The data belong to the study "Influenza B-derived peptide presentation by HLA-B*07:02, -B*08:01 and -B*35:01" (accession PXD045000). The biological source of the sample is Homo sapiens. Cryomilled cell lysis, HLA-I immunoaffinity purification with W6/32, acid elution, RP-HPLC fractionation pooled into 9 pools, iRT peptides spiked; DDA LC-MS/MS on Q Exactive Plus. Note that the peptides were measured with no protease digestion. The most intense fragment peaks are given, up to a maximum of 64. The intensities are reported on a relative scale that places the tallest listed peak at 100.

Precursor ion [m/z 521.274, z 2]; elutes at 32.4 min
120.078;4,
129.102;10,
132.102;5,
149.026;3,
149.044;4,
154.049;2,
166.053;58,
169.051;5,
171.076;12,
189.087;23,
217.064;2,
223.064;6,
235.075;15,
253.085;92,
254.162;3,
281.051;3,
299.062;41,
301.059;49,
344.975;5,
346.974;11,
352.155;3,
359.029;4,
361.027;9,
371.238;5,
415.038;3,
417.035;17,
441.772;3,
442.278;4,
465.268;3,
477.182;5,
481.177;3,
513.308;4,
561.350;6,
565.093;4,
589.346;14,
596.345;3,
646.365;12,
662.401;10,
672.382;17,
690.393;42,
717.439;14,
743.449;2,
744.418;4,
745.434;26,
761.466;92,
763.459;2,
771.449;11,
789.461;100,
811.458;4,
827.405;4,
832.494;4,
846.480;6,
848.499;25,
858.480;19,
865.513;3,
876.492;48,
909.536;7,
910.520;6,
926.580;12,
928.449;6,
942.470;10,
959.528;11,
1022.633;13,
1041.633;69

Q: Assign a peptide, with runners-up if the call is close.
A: ITRAFTVSM[Oxidation] (secure)

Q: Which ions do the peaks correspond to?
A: immonium F = 120.078; y_1 = 166.053; y_2-CH4SO = 189.087; y_2-H2O = 235.075; y_2 = 253.085; y_3 = 352.155; b_3 = 371.238; b_4 = 442.278; a_5 = 561.350; b_5 = 589.346; a_6 = 662.401; b_6-H2O = 672.382; b_6 = 690.393; a_7 = 761.466; b_7-H2O = 771.449; b_7 = 789.461; y_7 = 827.405; a_8 = 848.499; b_8-H2O = 858.480; b_8 = 876.492; y_8 = 928.449